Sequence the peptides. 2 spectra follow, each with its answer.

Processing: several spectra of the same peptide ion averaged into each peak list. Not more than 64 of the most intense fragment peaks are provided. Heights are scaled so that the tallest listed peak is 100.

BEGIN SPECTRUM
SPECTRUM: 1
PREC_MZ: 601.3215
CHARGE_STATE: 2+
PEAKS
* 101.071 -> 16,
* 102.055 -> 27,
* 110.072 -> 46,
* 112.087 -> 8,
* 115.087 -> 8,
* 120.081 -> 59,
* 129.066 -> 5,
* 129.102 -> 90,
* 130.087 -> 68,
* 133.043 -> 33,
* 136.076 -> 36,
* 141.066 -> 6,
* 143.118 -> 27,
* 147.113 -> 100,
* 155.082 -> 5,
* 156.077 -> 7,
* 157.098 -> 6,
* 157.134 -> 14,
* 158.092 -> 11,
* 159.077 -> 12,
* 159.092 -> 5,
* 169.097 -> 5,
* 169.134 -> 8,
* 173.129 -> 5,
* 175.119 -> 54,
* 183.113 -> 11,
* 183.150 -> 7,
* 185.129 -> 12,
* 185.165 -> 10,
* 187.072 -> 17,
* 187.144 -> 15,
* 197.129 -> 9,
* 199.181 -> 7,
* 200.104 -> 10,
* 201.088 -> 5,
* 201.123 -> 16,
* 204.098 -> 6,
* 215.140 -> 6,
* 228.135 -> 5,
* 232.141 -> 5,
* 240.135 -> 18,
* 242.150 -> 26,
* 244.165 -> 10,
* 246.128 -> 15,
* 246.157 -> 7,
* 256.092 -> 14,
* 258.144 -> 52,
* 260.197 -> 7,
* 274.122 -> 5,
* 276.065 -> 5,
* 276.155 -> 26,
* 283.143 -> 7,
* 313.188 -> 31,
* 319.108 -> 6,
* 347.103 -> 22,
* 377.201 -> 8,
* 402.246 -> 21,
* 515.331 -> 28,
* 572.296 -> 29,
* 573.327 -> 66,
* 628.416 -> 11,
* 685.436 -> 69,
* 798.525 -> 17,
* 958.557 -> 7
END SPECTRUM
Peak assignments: a1 (101.071), imm(R-NH3) (112.087), b1 (129.066), imm(C(cam)) (133.043), y1-NH3 (158.092), y1 (175.119), y2 (246.157), y4 (402.246), y5 (515.331), y6 (628.416), y7 (685.436), y8 (798.525), y9 (958.557)
Assignment: [Carbamidomethyl]-ADC[Carbamidomethyl]LGIIGVAR
Confidence in the match: fairly high, 95%
Modified residues: carbamidomethylation on the N-terminus and carbamidomethylation on C3
Elemental formula: C50H88N16O16S
Residues whose order the peaks leave open: G8-V9

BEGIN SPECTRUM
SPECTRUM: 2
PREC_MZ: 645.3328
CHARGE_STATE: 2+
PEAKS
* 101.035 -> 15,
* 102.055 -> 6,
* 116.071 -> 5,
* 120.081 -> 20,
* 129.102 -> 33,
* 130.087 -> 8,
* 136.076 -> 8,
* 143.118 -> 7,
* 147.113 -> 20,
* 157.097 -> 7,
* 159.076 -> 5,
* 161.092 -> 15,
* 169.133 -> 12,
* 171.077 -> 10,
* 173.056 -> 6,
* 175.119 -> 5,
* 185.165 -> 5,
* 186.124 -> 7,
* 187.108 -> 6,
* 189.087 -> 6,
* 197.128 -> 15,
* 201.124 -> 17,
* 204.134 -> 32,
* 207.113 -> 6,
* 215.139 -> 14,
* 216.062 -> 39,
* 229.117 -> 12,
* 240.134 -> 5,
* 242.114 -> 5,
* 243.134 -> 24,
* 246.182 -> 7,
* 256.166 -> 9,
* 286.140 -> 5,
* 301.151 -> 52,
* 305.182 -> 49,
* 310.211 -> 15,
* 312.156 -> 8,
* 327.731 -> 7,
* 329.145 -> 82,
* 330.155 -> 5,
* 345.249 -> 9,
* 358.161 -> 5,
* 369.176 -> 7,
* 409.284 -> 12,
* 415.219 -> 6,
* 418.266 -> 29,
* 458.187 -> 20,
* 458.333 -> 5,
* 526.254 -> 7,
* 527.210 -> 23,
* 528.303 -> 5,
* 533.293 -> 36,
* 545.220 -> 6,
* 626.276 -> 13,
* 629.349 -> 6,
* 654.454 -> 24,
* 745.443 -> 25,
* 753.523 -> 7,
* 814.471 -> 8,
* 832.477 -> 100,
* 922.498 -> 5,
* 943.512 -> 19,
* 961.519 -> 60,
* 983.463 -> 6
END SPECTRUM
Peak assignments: b1 (101.035), imm(E) (102.055), y1-H2O (129.102), y1-NH3 (130.087), y1 (147.113), int(TG) (159.076), y2-H2O (186.124), y2-NH3 (187.108), int(LT-H2O) (197.128), int(DL-CO) (201.124), y2 (204.134), int(LT) (215.139), b2 (216.062), int(DL) (229.117), int(LE) (243.134), a3 (301.151), y3 (305.182), b3 (329.145), int(DLE) (358.161), int(SVLD) (415.219), y4 (418.266), b4 (458.187), b5-H2O (527.210), y5 (533.293), b5 (545.220), b6-H2O (626.276), y6-NH3 (629.349), y7 (745.443), y8-H2O (814.471), y8 (832.477), y9-H2O (943.512), y9 (961.519)
Assignment: [Carbamyl]-GDLESVLDLTGK
Confidence in the match: high, 99%
Modified residues: carbamylation on the N-terminus
Elemental formula: C54H92N14O22
Residues whose order the peaks leave open: V6-L7

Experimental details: The sample comes from Escherichia coli. Fragmentation by HCD.